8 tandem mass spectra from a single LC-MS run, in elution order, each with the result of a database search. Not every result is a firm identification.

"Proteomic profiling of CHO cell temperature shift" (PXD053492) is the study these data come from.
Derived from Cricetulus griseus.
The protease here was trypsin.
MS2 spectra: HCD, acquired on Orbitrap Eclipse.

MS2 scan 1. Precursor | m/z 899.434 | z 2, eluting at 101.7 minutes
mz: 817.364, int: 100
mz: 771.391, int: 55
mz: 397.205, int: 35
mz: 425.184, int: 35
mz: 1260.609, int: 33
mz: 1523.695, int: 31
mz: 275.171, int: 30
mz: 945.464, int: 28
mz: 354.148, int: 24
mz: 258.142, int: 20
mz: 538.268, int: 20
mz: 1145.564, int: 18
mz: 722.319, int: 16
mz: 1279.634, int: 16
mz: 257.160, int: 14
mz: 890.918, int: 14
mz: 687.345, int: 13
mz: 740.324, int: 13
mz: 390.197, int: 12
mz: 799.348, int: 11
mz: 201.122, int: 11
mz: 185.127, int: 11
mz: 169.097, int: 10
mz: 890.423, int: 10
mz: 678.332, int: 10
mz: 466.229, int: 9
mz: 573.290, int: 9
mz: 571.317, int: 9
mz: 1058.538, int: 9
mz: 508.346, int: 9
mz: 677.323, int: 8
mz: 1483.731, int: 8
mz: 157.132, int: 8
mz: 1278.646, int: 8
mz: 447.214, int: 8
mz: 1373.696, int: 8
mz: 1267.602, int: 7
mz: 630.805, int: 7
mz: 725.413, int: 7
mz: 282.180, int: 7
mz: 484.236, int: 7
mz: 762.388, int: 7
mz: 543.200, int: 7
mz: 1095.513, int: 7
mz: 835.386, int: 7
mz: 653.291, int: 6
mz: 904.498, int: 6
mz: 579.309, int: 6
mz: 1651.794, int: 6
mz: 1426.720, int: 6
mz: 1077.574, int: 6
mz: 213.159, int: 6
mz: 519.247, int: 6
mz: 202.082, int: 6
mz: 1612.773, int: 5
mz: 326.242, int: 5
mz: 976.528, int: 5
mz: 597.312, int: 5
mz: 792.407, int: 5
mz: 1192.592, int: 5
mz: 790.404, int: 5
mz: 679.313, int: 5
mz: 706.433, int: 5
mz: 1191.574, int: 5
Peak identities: internal AL-CO = 157.132, internal PA = 169.097, internal AL = 185.127, internal SL = 201.122, internal SN = 202.082, y2-H2O = 257.160, y2-NH3 = 258.142, y2 = 275.171, internal IPA = 282.180, b3 = 354.148, y3 = 390.197, internal PALD = 397.205, b4 = 425.184, internal PALDS = 484.236, y4 = 519.247, b5 = 538.268, internal PSNED = 543.200, y10(2+) = 573.290, y11(2+) = 630.805, b6 = 653.291, y12-H2O(2+) = 678.332, y12(2+) = 687.345, b7-H2O = 722.319, b7 = 740.324, y14-H2O(2+) = 762.388, y14(2+) = 771.391, y7-H2O = 799.348, y7 = 817.364, b8-H2O = 835.386, parent-H2O(2+) = 890.423, parent-NH3(2+) = 890.918, y8 = 945.464, y9 = 1058.538, y10 = 1145.564, y11 = 1260.609, b12 = 1279.634, y12 = 1373.696, y13-H2O = 1426.720, b14 = 1523.695
Suggested sequence: C[Pyro-carbamidomethyl]IPALDSLKPSNEDQK (likely, 75%); or another sequence or form (long shot, 25%)

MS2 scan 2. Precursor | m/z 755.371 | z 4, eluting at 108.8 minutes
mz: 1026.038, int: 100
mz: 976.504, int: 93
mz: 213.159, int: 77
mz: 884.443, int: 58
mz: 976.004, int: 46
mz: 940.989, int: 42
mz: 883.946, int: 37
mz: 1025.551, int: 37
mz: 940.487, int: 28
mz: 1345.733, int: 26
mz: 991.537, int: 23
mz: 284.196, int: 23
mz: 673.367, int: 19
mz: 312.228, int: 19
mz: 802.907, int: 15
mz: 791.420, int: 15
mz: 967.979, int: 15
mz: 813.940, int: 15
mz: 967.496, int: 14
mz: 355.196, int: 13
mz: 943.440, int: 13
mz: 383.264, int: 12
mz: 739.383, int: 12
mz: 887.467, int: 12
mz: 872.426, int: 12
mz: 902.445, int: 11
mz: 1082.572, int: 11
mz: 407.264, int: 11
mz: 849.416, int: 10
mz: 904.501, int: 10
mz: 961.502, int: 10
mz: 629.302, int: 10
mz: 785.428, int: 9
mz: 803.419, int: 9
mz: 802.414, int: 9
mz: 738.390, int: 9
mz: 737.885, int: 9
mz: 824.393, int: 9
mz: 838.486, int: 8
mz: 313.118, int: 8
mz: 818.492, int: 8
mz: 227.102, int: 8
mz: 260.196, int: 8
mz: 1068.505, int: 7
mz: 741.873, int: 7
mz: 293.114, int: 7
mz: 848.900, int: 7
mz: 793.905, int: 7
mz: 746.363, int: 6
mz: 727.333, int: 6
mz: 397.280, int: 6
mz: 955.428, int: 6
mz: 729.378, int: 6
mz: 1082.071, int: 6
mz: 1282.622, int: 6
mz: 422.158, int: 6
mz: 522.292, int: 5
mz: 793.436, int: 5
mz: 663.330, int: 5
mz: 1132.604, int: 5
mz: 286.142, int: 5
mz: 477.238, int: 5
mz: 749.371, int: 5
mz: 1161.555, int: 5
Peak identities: y16(3+) = 629.302, b6 = 791.420, y6 = 824.393, b7-NH3 = 887.467, b7 = 904.501, y16(2+) = 943.440, y7 = 955.428, y8 = 1068.505, b9 = 1132.604, y20-H2O(2+) = 1161.555
Suggested sequence: FNRYPLIIDPSGQATEFIMNEYKDR picked at isotope +1 (likely, 80%); or another sequence or form (long shot, 20%)

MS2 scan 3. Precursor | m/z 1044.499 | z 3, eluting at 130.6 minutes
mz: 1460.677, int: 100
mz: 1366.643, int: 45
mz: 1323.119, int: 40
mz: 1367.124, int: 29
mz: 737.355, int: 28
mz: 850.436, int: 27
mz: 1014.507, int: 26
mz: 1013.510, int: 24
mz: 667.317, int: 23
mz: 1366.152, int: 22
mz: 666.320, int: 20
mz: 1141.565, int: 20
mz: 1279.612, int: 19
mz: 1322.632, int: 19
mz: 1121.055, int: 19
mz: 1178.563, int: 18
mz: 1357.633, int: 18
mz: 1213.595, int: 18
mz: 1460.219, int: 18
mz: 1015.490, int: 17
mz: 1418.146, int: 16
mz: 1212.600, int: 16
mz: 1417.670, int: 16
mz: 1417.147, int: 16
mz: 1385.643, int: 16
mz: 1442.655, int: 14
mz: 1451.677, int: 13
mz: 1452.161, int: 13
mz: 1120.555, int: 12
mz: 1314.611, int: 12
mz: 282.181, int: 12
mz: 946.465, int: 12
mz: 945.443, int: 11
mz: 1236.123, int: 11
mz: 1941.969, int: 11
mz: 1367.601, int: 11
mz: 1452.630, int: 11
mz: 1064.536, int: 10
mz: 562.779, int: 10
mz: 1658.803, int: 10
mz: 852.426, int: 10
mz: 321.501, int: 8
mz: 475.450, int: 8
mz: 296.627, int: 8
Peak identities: b3-H2O = 282.181, y9-NH3(2+) = 562.779, y5 = 666.320, y5 13C = 667.317, y6 = 737.355, y7 = 850.436, y8 = 1013.510, y8 13C = 1014.507, y9 = 1141.565, y10 = 1212.600, y10 13C = 1213.595
Suggested sequence: VLSTSSSDDIGGAHFTETLAQYLASEFQR picked at isotope +1 (long shot, 30%); or another sequence or form (likely, 70%)

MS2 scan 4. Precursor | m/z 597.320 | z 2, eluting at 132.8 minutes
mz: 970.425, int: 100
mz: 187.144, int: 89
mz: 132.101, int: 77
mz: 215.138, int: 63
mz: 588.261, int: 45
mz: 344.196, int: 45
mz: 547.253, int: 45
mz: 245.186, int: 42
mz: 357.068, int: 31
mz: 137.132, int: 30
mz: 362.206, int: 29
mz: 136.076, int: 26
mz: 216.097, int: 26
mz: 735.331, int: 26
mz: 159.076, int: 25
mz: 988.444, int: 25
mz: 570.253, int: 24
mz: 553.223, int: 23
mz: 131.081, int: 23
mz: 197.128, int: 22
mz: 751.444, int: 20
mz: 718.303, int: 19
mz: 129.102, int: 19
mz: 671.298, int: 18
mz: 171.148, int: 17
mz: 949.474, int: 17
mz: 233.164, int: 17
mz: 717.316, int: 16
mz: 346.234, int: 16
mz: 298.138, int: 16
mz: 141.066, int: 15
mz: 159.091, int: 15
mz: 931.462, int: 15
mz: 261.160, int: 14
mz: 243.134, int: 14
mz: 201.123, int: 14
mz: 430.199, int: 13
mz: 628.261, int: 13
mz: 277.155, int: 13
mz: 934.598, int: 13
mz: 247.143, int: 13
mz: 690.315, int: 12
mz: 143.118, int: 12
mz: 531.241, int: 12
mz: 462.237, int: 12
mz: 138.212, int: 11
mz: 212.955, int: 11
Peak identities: a2 = 131.081, y1 = 132.101, b2-H2O = 141.066, b2 = 159.076, y2 = 245.186, internal FIT-H2O = 344.196, y3 = 346.234, internal FIT = 362.206, internal TNVF = 462.237, b6-H2O = 570.253, b6 = 588.261, b7-H2O = 717.316, b7-NH3 = 718.303, b7 = 735.331, b9-H2O = 931.462, b9 = 949.474
Suggested sequence: GTDTNVFITIL (near certain, 99%)
Calculated monoisotopic mass: 1192.6340 Da

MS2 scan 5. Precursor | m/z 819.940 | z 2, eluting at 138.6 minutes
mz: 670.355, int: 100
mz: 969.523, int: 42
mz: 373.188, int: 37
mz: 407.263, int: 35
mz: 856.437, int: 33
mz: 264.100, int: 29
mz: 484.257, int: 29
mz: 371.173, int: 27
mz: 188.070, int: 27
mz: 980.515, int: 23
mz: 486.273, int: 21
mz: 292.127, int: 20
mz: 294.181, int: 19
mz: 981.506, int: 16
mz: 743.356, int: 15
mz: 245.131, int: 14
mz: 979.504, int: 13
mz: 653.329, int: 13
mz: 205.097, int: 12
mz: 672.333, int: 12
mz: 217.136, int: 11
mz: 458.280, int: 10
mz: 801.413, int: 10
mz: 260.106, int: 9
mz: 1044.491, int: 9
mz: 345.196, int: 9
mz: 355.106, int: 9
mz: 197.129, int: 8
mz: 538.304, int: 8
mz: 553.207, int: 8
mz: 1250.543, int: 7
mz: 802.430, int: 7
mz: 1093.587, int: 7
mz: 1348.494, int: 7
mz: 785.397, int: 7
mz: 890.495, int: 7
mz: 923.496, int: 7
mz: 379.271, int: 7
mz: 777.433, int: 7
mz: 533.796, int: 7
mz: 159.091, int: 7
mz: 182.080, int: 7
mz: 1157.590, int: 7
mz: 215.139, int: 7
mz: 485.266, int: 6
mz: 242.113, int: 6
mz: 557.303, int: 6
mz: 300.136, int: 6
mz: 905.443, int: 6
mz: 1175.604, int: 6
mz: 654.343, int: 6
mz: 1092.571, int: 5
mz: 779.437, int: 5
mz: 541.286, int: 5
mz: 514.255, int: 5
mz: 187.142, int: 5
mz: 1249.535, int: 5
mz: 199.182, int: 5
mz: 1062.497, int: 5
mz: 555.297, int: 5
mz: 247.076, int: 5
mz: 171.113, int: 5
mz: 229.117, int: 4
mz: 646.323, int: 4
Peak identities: b2 = 171.113, y2-NH3 = 247.076, internal GMA = 260.106, y2 = 264.100, internal PPV = 294.181, internal PAM = 300.136, a4 = 345.196, internal PAMA = 371.173, b4 = 373.188, internal IPPV = 407.263, a5 = 458.280, internal PAMAI = 484.257, b5 = 486.273, internal PPVIM = 538.304, y6-NH3 = 653.329, y6 = 670.355, b8 = 785.397, b9 = 856.437, b10 = 969.523
Suggested sequence: IGMAIPAMAIPPVIMN (very likely, 90%)
Calculated monoisotopic mass: 1637.8707 Da | Source protein: Sidoreflexin (Sfxn3, G3IDB0)

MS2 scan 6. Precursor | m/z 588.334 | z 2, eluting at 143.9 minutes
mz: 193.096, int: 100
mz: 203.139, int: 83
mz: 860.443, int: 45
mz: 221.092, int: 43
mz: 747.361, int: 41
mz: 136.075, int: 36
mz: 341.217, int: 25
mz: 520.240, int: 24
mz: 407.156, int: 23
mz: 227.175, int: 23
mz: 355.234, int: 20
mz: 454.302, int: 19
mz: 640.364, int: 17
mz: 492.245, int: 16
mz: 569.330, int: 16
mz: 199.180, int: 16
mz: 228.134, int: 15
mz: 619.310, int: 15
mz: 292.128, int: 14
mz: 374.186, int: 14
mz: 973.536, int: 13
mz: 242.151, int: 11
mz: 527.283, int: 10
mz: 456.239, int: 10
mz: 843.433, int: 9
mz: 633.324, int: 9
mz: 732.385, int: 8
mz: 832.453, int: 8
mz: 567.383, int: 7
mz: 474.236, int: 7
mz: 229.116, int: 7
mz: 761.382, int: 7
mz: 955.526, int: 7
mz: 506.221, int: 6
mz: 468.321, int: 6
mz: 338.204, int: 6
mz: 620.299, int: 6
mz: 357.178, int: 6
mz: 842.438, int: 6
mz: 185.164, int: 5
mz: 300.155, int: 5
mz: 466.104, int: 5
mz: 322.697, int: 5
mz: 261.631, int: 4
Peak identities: imm(Y) = 136.075, a2 = 193.096, internal LL-CO = 199.180, y2 = 203.139, b2 = 221.092, internal LL = 227.175, internal VQ = 228.134, internal DI = 229.116, internal QL = 242.151, b3 = 292.128, internal ADI = 300.155, internal IVQ = 341.217, internal QLL = 355.234, b4 = 407.156, internal IVQL = 454.302, internal QLLL = 468.321, a5 = 492.245, b5 = 520.240, b6 = 619.310, b7 = 747.361, a8 = 832.453, b8-H2O = 842.438, b8-NH3 = 843.433, b8 = 860.443, b9-H2O = 955.526, b9 = 973.536
Suggested sequence: GYADIVQLLLA (near certain, 99%)
Calculated monoisotopic mass: 1174.6598 Da | Source protein: Osteoclast-stimulating factor 1 (Ostf1, G3ICW1)

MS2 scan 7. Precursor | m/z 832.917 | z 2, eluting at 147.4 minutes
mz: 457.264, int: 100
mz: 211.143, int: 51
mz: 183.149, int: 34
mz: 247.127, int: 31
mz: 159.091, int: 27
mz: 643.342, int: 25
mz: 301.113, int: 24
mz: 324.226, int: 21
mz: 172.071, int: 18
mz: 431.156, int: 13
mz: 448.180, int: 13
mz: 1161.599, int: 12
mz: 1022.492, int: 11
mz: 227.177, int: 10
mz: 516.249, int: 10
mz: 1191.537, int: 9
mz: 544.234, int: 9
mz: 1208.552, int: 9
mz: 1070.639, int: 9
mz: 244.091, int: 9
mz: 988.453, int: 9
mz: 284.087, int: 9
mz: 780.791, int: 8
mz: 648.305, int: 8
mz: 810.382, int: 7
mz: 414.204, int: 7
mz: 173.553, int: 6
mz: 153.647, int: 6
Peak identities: imm(W) = 159.091, b2 = 172.071, internal PL-CO = 183.149, internal PL = 211.143, internal NE = 244.091, y2 = 247.127, b3-NH3 = 284.087, b3 = 301.113, internal PLL = 324.226, b4-NH3 = 431.156, b4 = 448.180, y4 = 457.264, b5-NH3 = 544.234, y5 = 643.342, b9 = 1022.492, b10-NH3 = 1191.537
Suggested sequence: GNEFLFSNLWPLLD (very likely, 90%)
Calculated monoisotopic mass: 1663.8246 Da

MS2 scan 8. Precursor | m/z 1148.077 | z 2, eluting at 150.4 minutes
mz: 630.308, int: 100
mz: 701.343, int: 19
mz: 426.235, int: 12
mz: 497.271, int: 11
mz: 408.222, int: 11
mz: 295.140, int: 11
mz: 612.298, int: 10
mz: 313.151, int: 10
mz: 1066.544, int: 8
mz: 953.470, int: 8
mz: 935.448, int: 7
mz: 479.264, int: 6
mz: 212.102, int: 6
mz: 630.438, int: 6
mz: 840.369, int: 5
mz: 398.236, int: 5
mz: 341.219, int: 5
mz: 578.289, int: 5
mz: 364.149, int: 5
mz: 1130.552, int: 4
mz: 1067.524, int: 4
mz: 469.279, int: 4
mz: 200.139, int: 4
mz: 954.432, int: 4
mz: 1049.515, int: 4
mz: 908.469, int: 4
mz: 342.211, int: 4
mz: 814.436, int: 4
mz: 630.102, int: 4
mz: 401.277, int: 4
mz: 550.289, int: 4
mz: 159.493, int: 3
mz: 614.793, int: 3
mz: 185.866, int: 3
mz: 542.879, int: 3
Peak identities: internal PGG = 212.102, internal PGGT = 313.151, internal LVAG = 341.219, b3 = 364.149, internal PGGTL = 426.235, internal PGGTLA = 497.271, a5 = 550.289, b5 = 578.289, y7-H2O = 612.298, y7 = 630.308, y8 = 701.343, y9 = 814.436, b7 = 840.369, b8-H2O = 935.448, b8 = 953.470, b9 = 1066.544, y13 = 1130.552
Suggested sequence: YAETLFDILVAGGMLAPGGTLAD (very likely, 90%)
Calculated monoisotopic mass: 2294.1504 Da